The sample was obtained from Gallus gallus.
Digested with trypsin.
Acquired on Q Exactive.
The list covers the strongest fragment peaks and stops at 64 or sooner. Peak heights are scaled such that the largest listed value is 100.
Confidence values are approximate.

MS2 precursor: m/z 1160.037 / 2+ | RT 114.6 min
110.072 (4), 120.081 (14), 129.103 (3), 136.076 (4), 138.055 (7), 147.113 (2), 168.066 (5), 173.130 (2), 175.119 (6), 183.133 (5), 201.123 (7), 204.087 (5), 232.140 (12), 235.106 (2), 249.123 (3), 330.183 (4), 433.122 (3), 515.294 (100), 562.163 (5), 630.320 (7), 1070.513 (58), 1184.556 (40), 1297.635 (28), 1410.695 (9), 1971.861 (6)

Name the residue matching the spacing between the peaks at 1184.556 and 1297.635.
A difference of 113.079 is observed; it matches leucine or isoleucine (L/I), residue mass 113.084.

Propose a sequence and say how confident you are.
{"VTFSDDDEIINPEDVDPSVGR": "99%"}

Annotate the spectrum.
120.08 Imm-F
173.13 a(2)
175.12 y(1)
201.12 b(2)
232.14 y(2)
235.11 int FS
249.12 int TF
330.18 b(3)-H2O
433.12 int SDDD
515.29 y(5)
630.32 y(6)
1070.51 y(10)
1184.56 y(11)
1297.64 y(12)
1971.86 y(18)

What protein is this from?
Nuclear inhibitor of protein phosphatase 1 (PPP1R8, A0A8V0YFH7), residues 234 to 254 (other genes whose proteins hold it: 1).